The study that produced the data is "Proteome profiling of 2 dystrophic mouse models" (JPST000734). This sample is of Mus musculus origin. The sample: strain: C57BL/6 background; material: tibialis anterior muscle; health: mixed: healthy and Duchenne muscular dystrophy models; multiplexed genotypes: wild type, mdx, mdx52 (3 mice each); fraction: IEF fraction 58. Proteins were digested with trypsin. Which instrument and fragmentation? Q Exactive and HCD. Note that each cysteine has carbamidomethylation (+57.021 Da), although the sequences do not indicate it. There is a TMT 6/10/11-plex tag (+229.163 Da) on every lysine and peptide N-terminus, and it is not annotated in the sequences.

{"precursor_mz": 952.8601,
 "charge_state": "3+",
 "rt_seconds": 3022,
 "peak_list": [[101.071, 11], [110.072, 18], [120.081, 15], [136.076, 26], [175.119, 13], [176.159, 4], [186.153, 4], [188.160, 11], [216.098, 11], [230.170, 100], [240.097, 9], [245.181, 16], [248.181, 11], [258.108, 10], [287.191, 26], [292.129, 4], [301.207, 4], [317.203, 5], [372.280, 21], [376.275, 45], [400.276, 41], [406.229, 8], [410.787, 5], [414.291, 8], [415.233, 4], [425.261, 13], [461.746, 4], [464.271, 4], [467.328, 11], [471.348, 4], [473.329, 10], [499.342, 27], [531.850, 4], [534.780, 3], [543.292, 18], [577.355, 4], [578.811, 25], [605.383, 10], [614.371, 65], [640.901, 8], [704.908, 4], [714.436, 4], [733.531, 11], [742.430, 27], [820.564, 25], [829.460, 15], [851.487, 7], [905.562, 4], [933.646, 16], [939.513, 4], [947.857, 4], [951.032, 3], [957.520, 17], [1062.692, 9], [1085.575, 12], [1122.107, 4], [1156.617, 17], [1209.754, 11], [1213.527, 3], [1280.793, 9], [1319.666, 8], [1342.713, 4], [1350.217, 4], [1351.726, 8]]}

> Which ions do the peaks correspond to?
y1	376.28
y2	733.53
y3	820.56
y3^2	410.79
y4	933.65
y4^2	467.33
y5	1062.69
y5^2	531.85
y6	1209.75
y6^2	605.38
y7	1280.79
y7^2	640.90
y15^2	1122.11
b1	287.19
b2	400.28
b3	499.34
b4	614.37
b5	742.43
b6	829.46
b7	957.52
b8	1085.58
b9	1156.62
b10	1319.67
b7-18	939.51
a2	372.28
a3	471.35
a5	714.44
internal-QS	216.10
internal-QE-18	240.10
internal-QE	258.11
internal-YQ	292.13
Q immonium	101.07
F immonium	120.08
Y immonium	136.08
intact tag	230.17

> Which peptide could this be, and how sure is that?
GIVDQSQQAYQEAFEISKK
Reliability: 0.99
Alternative assignments: none found

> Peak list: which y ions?
y1, y2, y3, y4, y5, y6, y7 and y15.

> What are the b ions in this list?
b1, b2, b3, b4, b5, b6, b7, b8, b9 and b10.